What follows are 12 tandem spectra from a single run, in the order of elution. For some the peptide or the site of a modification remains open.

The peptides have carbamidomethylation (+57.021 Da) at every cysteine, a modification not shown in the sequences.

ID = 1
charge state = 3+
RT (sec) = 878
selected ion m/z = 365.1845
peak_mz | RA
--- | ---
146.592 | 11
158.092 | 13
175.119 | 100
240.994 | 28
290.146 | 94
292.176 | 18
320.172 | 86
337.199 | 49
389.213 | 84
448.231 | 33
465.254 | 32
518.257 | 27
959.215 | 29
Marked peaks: 158.092 = y1-17, 175.119 = y1, 290.146 = y2, 292.176 = a2, 320.172 = b2, 389.213 = y3, 448.231 = b3, 518.257 = y4
Top hit: RYQQEVDR (firm)
Bonds covered: 6 of 7 | Observed mass: 1092.532 Da

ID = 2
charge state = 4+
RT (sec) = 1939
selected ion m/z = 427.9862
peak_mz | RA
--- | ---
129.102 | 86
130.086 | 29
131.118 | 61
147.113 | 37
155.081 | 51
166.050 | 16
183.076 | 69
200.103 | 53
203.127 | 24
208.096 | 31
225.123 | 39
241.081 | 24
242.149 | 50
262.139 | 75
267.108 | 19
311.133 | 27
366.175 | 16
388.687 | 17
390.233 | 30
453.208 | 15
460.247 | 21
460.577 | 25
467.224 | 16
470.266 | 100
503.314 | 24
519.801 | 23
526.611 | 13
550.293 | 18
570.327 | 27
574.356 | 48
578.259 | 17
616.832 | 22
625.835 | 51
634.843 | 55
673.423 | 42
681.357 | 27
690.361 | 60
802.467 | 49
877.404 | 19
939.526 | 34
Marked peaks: 129.102 = y1-18, 130.086 = y1-17, 147.113 = y1, 200.103 = internal QA, 225.123 = b2-17, 242.149 = b2, 262.139 = y2, 267.108 = internal HE, 366.175 = internal VHE, 390.233 = y3, 467.224 = internal ETVH, 470.266 = y8(2+), 503.314 = y4, 519.801 = y9(2+), 570.327 = y10(2+), 574.356 = y5, 625.835 = y11-18(2+), 634.843 = y11(2+), 673.423 = y6, 690.361 = y12-17(2+), 802.467 = y7, 939.526 = y8
Top hit: LQAQETVHEVALKDK (firm)
Bonds covered: 12 of 14 | Protein: Kinesin heavy chain isoform 5A (KIF5A, Q12840) | Location: 671-685 | Organism: Homo sapiens | Observed mass: 1707.916 Da

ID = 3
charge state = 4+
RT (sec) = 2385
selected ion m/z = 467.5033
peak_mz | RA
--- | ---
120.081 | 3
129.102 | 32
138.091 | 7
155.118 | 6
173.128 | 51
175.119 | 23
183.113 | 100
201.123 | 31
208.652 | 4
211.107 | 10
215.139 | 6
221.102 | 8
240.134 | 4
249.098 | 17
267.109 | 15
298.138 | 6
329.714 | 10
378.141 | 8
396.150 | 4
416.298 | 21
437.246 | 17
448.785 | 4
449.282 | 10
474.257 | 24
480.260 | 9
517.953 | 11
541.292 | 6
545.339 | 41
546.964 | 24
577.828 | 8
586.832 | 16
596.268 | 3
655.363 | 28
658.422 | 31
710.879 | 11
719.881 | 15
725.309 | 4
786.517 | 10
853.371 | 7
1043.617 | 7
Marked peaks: 175.119 = y1, 201.123 = a2, 208.652 = y3(2+), 211.107 = b2-18, 249.098 = internal EH-18, 267.109 = internal EH, 298.138 = b3-18, 329.714 = y5(2+), 378.141 = internal EHE-18, 396.150 = internal EHE, 416.298 = y3, 437.246 = y10(3+), 448.785 = y7-18(2+), 449.282 = y7-17(2+), 480.260 = y11(3+), 517.953 = y12(3+), 545.339 = y4, 546.964 = y13(3+), 577.828 = y9-18(2+), 586.832 = y9(2+), 655.363 = y10(2+), 658.422 = y5, 710.879 = y11-18(2+), 719.881 = y11(2+), 786.517 = y6, 1043.617 = y8
Top hit: EVSLEHEEQKLELKR (firm)
Bonds covered: 11 of 14 | Protein: Citron Rho-interacting kinase (CIT, O14578) | Location: 860-874 | Organism: Homo sapiens | Observed mass: 1865.984 Da

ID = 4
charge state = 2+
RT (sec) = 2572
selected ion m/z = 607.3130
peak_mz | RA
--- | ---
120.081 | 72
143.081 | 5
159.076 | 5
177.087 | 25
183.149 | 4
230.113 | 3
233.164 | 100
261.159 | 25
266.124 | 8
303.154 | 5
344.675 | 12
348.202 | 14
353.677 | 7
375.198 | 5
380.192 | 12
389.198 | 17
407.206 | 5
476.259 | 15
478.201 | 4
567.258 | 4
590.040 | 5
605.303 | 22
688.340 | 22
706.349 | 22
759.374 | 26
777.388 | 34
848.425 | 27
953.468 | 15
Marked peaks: 120.081 = Imm-F, 143.081 = internal AA, 159.076 = y2-18, 177.087 = y2, 230.113 = y3-18, 233.164 = a2, 261.159 = b2, 266.124 = internal HQ, 348.202 = internal PLH, 476.259 = internal PLHQ, 605.303 = internal PLHQE, 706.349 = internal PLHQET, 848.425 = b7-17, 953.468 = y9
Top hit: LFPLHQETAAS (tentative)
Observed mass: 1212.611 Da

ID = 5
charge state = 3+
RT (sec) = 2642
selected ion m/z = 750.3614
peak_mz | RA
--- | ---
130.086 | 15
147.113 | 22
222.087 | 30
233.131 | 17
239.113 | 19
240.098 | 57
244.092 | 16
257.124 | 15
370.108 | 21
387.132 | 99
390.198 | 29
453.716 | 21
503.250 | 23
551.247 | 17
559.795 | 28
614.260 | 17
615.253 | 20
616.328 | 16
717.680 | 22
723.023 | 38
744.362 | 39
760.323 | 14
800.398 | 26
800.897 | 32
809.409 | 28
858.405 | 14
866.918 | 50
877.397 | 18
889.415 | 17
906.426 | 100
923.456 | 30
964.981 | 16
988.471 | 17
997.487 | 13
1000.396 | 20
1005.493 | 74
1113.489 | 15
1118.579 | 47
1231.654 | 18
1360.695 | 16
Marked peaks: 130.086 = y1-17, 147.113 = y1, 239.113 = b2-18, 240.098 = b2-17, 244.092 = internal DQ, 257.124 = b2, 387.132 = b3-17, 390.198 = y3, 453.716 = y8(2+), 503.250 = y9(2+), 559.795 = y10(2+), 614.260 = b5-18, 616.328 = y11(2+), 744.362 = p-18(3+), 760.323 = b6, 800.398 = y14-18(2+), 800.897 = y14-17(2+), 809.409 = y14(2+), 858.405 = y15-17(2+), 866.918 = y15(2+), 906.426 = y8, 923.456 = y16(2+), 988.471 = y9-17, 1000.396 = b8-18, 1005.493 = y9, 1113.489 = b9-18, 1118.579 = y10, 1231.654 = y11, 1360.695 = y12
Top hit: QQM(+15.99)LDQEELLVSTRGDNEK (firm)
Bonds covered: 12 of 18 | Protein: Kinesin heavy chain isoform 5A (KIF5A, Q12840) | Location: 447-465 | Organism: Homo sapiens | Observed mass: 2248.062 Da

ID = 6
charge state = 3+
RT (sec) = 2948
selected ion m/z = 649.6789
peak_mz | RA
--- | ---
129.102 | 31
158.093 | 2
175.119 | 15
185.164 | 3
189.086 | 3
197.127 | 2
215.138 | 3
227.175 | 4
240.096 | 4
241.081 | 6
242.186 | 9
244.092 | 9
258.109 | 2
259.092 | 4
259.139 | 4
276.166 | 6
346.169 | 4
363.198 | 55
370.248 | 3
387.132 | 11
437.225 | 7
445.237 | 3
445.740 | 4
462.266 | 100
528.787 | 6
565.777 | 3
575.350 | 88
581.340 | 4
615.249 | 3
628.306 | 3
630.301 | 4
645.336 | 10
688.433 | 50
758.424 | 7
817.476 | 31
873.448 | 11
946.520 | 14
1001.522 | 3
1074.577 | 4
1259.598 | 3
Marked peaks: 158.093 = y1-17, 175.119 = y1, 189.086 = internal ST, 227.175 = internal LL, 240.096 = internal QE-18, 241.081 = internal EE-18, 242.186 = b2, 244.092 = internal DQ, 258.109 = internal QE, 259.092 = internal EE, 259.139 = y2-17, 276.166 = y2, 346.169 = y3-17, 363.198 = y3, 370.248 = b3, 437.225 = b7(2+), 445.237 = y4-17, 462.266 = y4, 528.787 = y9-18(2+), 565.777 = b9(2+), 575.350 = y5, 581.340 = b5-64, 628.306 = b5-17, 630.301 = b10(2+), 645.336 = b5, 688.433 = y6, 758.424 = b6, 817.476 = y7, 873.448 = b7, 946.520 = y8, 1074.577 = y9, 1259.598 = b10
Top hit: LKQQM(+15.99)LDQEELLVSTR (firm)
Bonds covered: 13 of 15 | Protein: Kinesin heavy chain isoform 5A (KIF5A, Q12840) | Location: 445-460 | Organism: Homo sapiens | Observed mass: 1946.015 Da

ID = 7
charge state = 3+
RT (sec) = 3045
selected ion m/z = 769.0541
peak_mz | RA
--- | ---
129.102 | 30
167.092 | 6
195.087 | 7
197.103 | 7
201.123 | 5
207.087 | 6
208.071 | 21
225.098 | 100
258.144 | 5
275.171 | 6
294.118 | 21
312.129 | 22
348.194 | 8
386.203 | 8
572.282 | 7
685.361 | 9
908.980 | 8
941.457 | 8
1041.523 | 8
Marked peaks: 129.102 = y1-18, 197.103 = a2, 201.123 = internal SI, 207.087 = b2-18, 225.098 = b2, 258.144 = y2-17, 275.171 = y2, 294.118 = b3-18, 312.129 = b3, 348.194 = internal SIF, 386.203 = y3-18, 572.282 = b5, 685.361 = b6
Top hit: SHSIFLINIKQENM(+15.99)ETEQK (good)
Bonds covered: 5 of 18 | Protein: Kinesin heavy chain isoform 5A (KIF5A, Q12840) | Location: 205-223 | Organism: Homo sapiens | Observed mass: 2304.140 Da

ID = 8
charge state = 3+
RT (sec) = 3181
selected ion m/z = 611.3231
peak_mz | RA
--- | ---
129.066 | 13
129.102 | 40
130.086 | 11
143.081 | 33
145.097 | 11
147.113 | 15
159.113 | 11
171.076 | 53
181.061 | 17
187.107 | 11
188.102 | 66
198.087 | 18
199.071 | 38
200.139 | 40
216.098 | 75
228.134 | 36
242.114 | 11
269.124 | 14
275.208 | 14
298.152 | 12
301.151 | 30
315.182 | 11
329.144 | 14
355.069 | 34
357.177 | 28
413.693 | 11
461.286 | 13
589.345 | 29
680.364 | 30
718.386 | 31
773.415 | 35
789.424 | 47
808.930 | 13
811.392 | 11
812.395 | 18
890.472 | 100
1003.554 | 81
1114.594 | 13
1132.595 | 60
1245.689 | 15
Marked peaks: 129.102 = y1-18, 130.086 = y1-17, 147.113 = y1, 159.113 = internal SV-28, 187.107 = internal SV, 188.102 = a2, 198.087 = b2-18, 199.071 = b2-17, 200.139 = internal NL-28, 216.098 = b2, 228.134 = internal NL, 269.124 = b3-18, 275.208 = y2, 301.151 = internal SVN, 315.182 = internal WK, 329.144 = internal AEQ, 357.177 = internal NLE, 461.286 = y3, 589.345 = y4, 680.364 = y11(2+), 718.386 = y5, 773.415 = y13(2+), 789.424 = y6, 808.930 = y14(2+), 811.392 = b8-18, 890.472 = y7, 1003.554 = y8, 1132.595 = y9, 1245.689 = y10
Top hit: NTASVNLELTAEQWKK (firm)
Bonds covered: 13 of 15 | Protein: Kinesin heavy chain isoform 5A (KIF5A, Q12840) | Location: 329-344 | Organism: Homo sapiens | Observed mass: 1830.947 Da

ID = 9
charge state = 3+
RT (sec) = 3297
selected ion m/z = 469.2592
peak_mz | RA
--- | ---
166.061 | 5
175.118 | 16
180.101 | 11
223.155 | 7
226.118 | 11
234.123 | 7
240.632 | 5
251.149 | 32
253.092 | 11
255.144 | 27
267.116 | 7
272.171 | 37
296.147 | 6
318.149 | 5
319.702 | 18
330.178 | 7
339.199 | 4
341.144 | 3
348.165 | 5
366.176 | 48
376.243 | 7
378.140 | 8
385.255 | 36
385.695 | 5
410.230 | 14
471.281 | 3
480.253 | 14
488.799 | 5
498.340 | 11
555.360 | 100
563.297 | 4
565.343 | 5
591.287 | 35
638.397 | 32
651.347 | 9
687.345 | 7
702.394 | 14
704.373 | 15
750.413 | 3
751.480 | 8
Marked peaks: 175.118 = y1, 223.155 = a2, 226.118 = internal PQ, 251.149 = b2, 253.092 = internal HD, 255.144 = y2-17, 272.171 = y2, 296.147 = b5(2+), 318.149 = internal LM(+15.99)G, 339.199 = internal PQL, 341.144 = internal DPQ, 348.165 = b3-18, 366.176 = b3, 385.255 = y3, 498.340 = y4, 555.360 = y5, 591.287 = b5, 638.397 = y6-64, 687.345 = b6-17, 702.394 = y6, 704.373 = b6, 751.480 = y7-64
Top hit: LHDPQLM(+15.99)GIIPR (firm)
Bonds covered: 9 of 11 | Observed mass: 1404.756 Da

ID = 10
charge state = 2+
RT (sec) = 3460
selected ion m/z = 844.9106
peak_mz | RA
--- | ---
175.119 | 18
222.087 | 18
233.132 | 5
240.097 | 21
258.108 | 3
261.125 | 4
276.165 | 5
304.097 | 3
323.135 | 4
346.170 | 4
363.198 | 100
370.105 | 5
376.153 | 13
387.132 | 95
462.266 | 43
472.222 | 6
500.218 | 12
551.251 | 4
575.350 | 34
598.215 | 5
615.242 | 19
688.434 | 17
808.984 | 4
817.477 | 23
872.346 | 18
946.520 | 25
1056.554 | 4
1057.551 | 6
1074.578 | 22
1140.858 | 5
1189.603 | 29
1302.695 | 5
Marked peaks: 175.119 = y1, 222.087 = b2-18, 233.132 = internal M(+15.99)L-28, 240.097 = b2, 258.108 = internal QE, 261.125 = internal M(+15.99)L, 276.165 = y2, 323.135 = b3-64, 346.170 = y3-17, 363.198 = y3, 370.105 = b3-17, 376.153 = internal M(+15.99)LD, 387.132 = b3, 462.266 = y4, 472.222 = a4, 500.218 = b4, 575.350 = y5, 598.215 = b5-17, 615.242 = b5, 688.434 = y6, 817.477 = y7, 872.346 = b7, 946.520 = y8, 1057.551 = y9-17, 1074.578 = y9, 1189.603 = y10, 1302.695 = y11
Top hit: (-17.03)-QQM(+15.99)LDQEELLVSTR (firm)
Bonds covered: 12 of 13 | Protein: Kinesin heavy chain isoform 5A (KIF5A, Q12840) | Location: 447-460 | Organism: Homo sapiens | Observed mass: 1687.807 Da

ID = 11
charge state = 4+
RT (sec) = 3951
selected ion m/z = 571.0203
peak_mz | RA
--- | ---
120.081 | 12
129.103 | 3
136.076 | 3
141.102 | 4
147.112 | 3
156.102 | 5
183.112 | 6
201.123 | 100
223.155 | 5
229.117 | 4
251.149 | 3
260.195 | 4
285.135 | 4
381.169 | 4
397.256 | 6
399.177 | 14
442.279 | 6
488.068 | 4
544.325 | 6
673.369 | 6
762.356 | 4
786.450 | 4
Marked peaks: 120.081 = Imm-F, 129.103 = y1-18, 136.076 = Imm-Y, 147.112 = y1, 201.123 = a2, 223.155 = internal HI-28, 229.117 = b2, 251.149 = internal HI, 260.195 = y2, 285.135 = internal FH, 397.256 = y3, 399.177 = internal FNH, 544.325 = y4, 673.369 = y5, 762.356 = y12-18(2+), 786.450 = y6
Top hit: DIFNHIYSM(+15.99)DENLEFHIK (good)
Bonds covered: 7 of 17 | Protein: Kinesin heavy chain isoform 5A (KIF5A, Q12840) | Location: 115-132 | Organism: Homo sapiens | Observed mass: 2280.052 Da

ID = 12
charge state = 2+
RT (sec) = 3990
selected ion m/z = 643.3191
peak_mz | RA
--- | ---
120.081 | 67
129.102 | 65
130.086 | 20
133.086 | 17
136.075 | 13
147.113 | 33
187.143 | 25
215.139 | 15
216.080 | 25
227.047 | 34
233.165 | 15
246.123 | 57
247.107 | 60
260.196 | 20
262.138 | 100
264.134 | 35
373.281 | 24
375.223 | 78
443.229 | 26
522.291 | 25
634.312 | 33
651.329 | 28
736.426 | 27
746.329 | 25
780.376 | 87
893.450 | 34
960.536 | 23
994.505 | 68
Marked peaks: 120.081 = Imm-F, 129.102 = y1-18, 130.086 = y1-17, 136.075 = Imm-Y, 147.113 = y1, 187.143 = internal TL-28, 215.139 = internal TL, 262.138 = y2, 264.134 = a2, 375.223 = y3, 522.291 = y4, 634.312 = p-18(2+), 651.329 = y5, 746.329 = b6-18, 780.376 = y6, 893.450 = y7, 994.505 = y8
Top hit: QYTLEEFLDK (firm)
Bonds covered: 8 of 9 | Protein: Citron Rho-interacting kinase (CIT, O14578) | Location: 1758-1767 | Organism: Homo sapiens | Observed mass: 1284.624 Da

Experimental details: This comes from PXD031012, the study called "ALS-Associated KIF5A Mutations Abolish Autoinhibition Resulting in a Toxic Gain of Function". The sample was taken from Homo sapiens. Recorded for this sample: strain: SK-N-AS; material: cell lysate; genotype: V5-KIF5A wild type; treatment: anti-V5 immunoprecipitation; time: 24 h after transfection; extract: V5 immunoprecipitate eluate; method: nanoLC C18, positive mode, DDA, Q Exactive. enzyme=trypsin.